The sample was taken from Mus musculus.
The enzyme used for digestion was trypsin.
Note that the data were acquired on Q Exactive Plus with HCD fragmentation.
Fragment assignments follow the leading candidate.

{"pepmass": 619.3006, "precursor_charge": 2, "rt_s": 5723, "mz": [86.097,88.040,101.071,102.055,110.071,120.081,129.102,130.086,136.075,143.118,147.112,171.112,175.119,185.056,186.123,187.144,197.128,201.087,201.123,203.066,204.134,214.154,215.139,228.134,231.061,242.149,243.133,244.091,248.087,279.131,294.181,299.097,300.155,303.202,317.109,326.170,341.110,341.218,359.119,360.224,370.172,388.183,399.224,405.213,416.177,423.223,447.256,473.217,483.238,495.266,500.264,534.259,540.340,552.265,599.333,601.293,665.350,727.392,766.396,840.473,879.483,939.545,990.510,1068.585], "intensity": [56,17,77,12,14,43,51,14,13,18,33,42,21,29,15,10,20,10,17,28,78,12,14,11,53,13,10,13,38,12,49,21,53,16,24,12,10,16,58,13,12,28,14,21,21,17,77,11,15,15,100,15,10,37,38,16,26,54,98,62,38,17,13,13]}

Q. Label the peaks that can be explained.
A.
immonium L/I	86.097
a1	88.040
immonium Q	101.071
immonium E	102.055
immonium F	120.081
y1-H2O	129.102
y1-NH3	130.086
y1	147.112
a2	203.066
b2	231.061
y2	294.181
b3-H2O	341.110
b3	359.119
y3-H2O	405.213
y3	423.223
y8-H2O(2+)	495.266
y4-H2O	534.259
y4	552.265
y5	665.350
y6	766.396
y7	879.483
y8-NH3	990.510

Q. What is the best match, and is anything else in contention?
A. DDQITLEEFK, high
Looks chimeric with: VAEVLQVPPMR (2+, m/z 619.85): b2 171.112, y1 175.119, b3 300.155, b4 399.224, y4 500.264, y5 599.333, y6 727.392, y7 840.473, y8 939.545, y9 1068.585